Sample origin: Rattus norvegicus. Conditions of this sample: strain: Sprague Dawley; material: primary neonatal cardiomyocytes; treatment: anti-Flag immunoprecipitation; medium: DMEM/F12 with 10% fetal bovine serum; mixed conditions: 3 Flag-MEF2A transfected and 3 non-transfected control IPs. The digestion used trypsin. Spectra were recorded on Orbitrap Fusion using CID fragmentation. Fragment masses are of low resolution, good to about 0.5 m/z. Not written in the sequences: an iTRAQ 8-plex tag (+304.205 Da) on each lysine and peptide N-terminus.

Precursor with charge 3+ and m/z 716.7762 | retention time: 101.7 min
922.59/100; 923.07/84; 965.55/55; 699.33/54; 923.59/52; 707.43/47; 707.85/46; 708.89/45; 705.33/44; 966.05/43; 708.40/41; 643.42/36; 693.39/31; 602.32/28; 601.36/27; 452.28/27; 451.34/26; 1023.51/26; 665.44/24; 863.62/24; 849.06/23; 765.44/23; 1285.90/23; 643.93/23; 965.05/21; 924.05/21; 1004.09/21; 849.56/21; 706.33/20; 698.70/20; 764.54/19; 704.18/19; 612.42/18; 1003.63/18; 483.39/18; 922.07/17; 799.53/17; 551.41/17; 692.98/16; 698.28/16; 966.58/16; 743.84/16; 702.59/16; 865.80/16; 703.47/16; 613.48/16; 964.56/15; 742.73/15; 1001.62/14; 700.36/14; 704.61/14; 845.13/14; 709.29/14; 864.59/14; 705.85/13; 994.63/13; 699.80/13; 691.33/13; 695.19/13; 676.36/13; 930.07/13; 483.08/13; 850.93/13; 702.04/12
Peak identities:
| m/z | ion |
|---|---|
| 451.34 | y1 +K |
| 1285.90 | y6 |
| 643.42 | y6++ |
| 693.39 | y7++ +V |
| 742.73 | y8++ +V |
| 799.53 | y9++ +N |
| 849.06 | y10++ +V |
| 452.28 | b1 +F |
| 551.41 | b2 +V |
| 665.44 | b3 +N |
| 764.54 | b4 +V |
| 863.62 | b5 +V |
| 922.59 | y3-H2O |
| 864.59 | b5 isotope |
Peptide candidates:
1. FVNVVPTFGKK [98%]
Modifications: only the fixed ones; Chemical formula: C81[13C]21H166N23[15N]3O23; Precursor error: -7.8 ppm; Precursor neutral mass: 2147.307 Da; Residues whose order the peaks leave open: P6-K10